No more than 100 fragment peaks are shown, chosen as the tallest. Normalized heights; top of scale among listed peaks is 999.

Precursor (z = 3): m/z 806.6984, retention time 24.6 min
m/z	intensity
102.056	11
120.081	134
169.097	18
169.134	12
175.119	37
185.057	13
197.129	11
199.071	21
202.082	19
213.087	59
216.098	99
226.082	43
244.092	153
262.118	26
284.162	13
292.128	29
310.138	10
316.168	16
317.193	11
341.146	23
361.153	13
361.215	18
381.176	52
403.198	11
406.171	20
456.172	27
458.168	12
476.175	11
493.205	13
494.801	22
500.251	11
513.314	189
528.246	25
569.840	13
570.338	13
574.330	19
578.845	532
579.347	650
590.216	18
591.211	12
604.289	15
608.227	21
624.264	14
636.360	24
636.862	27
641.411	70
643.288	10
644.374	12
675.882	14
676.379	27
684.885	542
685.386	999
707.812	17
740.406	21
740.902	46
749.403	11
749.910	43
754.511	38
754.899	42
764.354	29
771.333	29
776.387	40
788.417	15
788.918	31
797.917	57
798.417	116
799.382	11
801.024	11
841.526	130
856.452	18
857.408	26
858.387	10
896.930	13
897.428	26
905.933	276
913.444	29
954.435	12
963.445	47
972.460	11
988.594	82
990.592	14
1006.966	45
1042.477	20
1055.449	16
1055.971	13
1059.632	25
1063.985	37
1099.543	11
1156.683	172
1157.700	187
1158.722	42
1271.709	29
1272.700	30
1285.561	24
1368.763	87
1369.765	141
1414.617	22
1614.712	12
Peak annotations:
905.93: y16++
120.08: immonium F
963.45: y17++
1006.97: y18++
776.39: y7+
175.12: y1+
1063.99: y19++
764.35: y13++
292.13: b3+
913.44: y8+
897.43: y16-NH3++
857.41: y15++
1285.56: y11+
1414.62: y12+
608.23: b6+
1042.48: y9+
406.17: b4+
574.33: y5+
590.22: b6-H2O+
361.22: y3+
707.81: y12++
1055.45: y19-NH3++
896.93: y16-H2O++
493.21: b5+
954.44: y17-H2O++
591.21: b6-NH3+
1614.71: y14+
102.06: immonium E
801.02: prec-NH3+++
476.18: b5-NH3+
643.29: y11++
Best candidate: SGFNSDPVSLEQDEHSDNVSVR, probability 99%
Elemental formula: C99H152N30O41
Calculated monoisotopic mass: 2417.0731 Da
Precursor mass error: +0.1 ppm
Bond coverage: 15 of 21
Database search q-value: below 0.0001
Source protein: non-specific serine/threonine protein kinase (Amuc_1421, B2UKX1)
Residues: 4-25
Precursor neutral mass: 2417.073 Da
Residues whose order the peaks leave open: S1-F3, Q12-D13, S16-D17, N18-V19, S20-V21
Probable second peptide in the scan: NEPDPAFSLKPVAAR, charge 2, m/z 806.43; its peaks: b2+ 244.09, y3+ 317.19, b3+ 341.15, b4+ 456.17, y5+ 513.31, b6+ 624.26, y6+ 641.41, b7+ 771.33, y8+ 841.53, y9+ 988.59, y10+ 1059.63, b10+ 1099.54, y11+ 1156.68, y12+ 1271.71, y13+ 1368.76

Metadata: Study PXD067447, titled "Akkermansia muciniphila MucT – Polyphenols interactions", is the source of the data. The sample material stems from Akkermansia muciniphila ATCC BAA-835. Proteolysis: trypsin. Fragmentation was carried out by HCD, with Orbitrap Exploris 480 as the instrument.